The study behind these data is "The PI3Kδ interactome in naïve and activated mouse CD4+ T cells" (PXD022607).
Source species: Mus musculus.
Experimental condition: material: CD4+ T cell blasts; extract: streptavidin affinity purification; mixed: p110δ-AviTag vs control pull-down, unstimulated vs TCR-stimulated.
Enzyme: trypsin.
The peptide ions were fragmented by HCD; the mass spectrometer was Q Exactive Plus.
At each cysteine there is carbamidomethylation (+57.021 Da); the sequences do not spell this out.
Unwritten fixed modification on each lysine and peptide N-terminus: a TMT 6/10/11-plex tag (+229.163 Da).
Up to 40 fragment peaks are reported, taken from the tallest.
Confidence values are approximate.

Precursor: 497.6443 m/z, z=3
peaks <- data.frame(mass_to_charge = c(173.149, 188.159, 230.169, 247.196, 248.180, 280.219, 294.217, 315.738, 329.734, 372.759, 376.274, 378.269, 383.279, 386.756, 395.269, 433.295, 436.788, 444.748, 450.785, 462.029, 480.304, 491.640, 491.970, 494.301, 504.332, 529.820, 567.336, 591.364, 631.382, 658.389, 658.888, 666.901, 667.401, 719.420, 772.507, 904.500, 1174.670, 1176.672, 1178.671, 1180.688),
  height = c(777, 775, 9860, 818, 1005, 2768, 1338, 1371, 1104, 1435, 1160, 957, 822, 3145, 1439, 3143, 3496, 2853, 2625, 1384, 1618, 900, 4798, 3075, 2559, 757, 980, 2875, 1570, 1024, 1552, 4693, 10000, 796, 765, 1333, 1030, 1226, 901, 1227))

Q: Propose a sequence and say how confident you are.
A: KANQSAGK, probability 0.99

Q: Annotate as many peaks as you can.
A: cleaved tag 230.169; b1^2+ 294.217; b2^2+ 329.734; y1 376.274; b3^2+ 386.756; y2 433.295; b4^2+ 450.785; precursor-18^3+ 491.640; precursor-17^3+ 491.970; b5^2+ 494.301; y3 504.332; b6^2+ 529.820; y4 591.364; y5 719.420; b3 772.507; y7 904.500

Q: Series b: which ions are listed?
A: b1, b2, b3, b4, b5 and b6.

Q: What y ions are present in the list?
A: y1, y2, y3, y4, y5 and y7.

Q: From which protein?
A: tRNA (guanine(6)-N(2))-methyltransferase THUMP3 (Thumpd3, P97770), residues 150 to 157.

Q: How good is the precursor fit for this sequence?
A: Theoretical m/z 497.6468; mass error -5.0 ppm.